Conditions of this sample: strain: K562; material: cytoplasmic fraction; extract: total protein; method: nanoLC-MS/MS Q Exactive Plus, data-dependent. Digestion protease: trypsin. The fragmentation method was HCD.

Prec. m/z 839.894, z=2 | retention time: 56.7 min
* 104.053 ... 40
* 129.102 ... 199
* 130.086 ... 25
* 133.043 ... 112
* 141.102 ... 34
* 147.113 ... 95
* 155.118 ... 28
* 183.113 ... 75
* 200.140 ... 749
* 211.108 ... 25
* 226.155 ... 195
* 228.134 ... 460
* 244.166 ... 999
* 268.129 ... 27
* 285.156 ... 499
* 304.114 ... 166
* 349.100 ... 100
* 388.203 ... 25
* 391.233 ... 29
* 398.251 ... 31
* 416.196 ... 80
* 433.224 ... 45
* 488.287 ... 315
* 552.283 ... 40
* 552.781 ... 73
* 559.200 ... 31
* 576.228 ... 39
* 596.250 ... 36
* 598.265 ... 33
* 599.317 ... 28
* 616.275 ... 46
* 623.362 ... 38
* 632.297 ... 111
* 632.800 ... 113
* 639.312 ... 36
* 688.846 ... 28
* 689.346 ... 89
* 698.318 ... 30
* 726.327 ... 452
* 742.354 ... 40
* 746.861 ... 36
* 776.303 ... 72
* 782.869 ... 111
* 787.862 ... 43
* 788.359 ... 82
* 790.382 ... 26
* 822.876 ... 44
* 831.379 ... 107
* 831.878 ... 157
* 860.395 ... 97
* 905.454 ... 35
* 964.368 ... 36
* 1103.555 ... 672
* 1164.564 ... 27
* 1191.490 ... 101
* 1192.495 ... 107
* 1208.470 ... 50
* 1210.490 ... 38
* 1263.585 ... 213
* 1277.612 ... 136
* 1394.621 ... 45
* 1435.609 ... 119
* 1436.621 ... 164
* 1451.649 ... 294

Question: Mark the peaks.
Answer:
m/z 147.11: y1
m/z 244.17: y2
m/z 391.23: y3
m/z 488.29: y4
m/z 905.45: y7
m/z 1103.56: y9
m/z 552.28: y9(2+)
m/z 1263.59: y10
m/z 632.30: y10(2+)
m/z 1394.62: y11
m/z 1451.65: y12
m/z 726.33: y12(2+)
m/z 782.87: y13(2+)
m/z 228.13: b2
m/z 285.16: b3
m/z 416.20: b4
m/z 576.23: b5
m/z 1191.49: b10
m/z 596.25: b10(2+)
m/z 1435.61: b12
m/z 129.10: y1-H2O
m/z 130.09: y1-NH3
m/z 226.16: y2-H2O
m/z 599.32: y5-H2O
m/z 211.11: b2-NH3
m/z 268.13: b3-NH3
m/z 559.20: b5-NH3
m/z 200.14: a2
m/z 388.20: a4
m/z 831.38: prec-NH3(2+)
m/z 349.10: internal GMC[+57.0215]
m/z 616.28: internal PTC[+57.0215]KE
m/z 104.05: imm M
m/z 133.04: imm C(cam)
m/z 632.80: y10(2+) 13C
m/z 831.88: prec-NH3(2+) 13C
m/z 1192.50: b10 13C
m/z 1436.62: b12 13C

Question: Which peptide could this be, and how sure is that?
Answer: NIGMC[+57.0215]PTC[+57.0215]KEPFPK (almost certain)

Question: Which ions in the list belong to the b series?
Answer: b2, b3, b4, b5, b10 and b12.